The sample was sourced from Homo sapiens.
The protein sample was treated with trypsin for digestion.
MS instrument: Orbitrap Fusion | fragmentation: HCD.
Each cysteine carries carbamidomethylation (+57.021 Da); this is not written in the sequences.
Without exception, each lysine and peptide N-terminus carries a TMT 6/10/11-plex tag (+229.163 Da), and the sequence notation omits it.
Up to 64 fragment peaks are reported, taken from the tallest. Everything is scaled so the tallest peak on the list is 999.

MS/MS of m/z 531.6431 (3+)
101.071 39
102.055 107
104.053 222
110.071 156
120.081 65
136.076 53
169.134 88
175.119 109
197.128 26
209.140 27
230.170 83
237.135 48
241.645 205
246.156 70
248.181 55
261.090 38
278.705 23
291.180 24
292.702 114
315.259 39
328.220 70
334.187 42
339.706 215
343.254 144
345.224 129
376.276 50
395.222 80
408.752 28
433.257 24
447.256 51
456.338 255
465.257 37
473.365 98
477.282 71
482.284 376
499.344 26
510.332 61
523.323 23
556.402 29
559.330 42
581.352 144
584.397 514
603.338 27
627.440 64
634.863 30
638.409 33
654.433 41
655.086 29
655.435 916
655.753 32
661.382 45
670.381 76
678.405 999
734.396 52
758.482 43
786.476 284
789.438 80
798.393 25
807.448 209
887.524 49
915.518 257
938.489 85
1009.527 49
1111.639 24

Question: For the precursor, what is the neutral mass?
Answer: 1591.907 Da, where the mass equals 3 times (m/z − 1.00728).

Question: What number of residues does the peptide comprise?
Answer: Its length is 12 residues.

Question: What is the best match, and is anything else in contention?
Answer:
- LLQAMEPVHVAR [0.99]

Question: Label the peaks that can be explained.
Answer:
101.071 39 immonium Q
102.055 107 immonium E
104.053 222 immonium M
110.071 156 immonium H
120.081 65 ?
136.076 53 ?
169.134 88 internal PV-CO
175.119 109 y1+
197.128 26 internal PV
209.140 27 internal VH-CO
230.170 83 tag ion
237.135 48 internal VH
241.645 205 y4++
246.156 70 y2+
248.181 55 ?
261.090 38 internal ME
278.705 23 ?
291.180 24 y5++
292.702 114 ?
315.259 39 a1+
328.220 70 ?
334.187 42 internal PVH
339.706 215 y6++
343.254 144 b1+
345.224 129 y3+
376.276 50 ?
395.222 80 y7-H2O++
408.752 28 ?
433.257 24 internal PVHV
447.256 51 ?
456.338 255 b2+
465.257 37 y4-NH3+
473.365 98 ?
477.282 71 ?
482.284 376 y4+
499.344 26 ?
510.332 61 ?
523.323 23 ?
556.402 29 a3+
559.330 42 ?
581.352 144 y5+
584.397 514 b3+
603.338 27 ?
627.440 64 a4+
634.863 30 ?
638.409 33 b4-NH3+
654.433 41 ?
655.086 29 ?
655.435 916 b4+
655.753 32 ?
661.382 45 y6-NH3+
670.381 76 ?
678.405 999 y6+
734.396 52 ?
758.482 43 a5+
786.476 284 b5+
789.438 80 y7-H2O+
798.393 25 ?
807.448 209 y7+
887.524 49 a6+
915.518 257 b6+
938.489 85 y8+
1009.527 49 y9+
1111.639 24 b8+

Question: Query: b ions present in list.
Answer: b1, b2, b3, b4, b5, b6 and b8.

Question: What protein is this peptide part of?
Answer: 26S proteasome non-ATPase regulatory subunit 5 (PSMD5, Q16401), residues 71 to 82.

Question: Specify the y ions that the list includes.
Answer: y1, y2, y3, y4, y5, y6, y7, y8 and y9.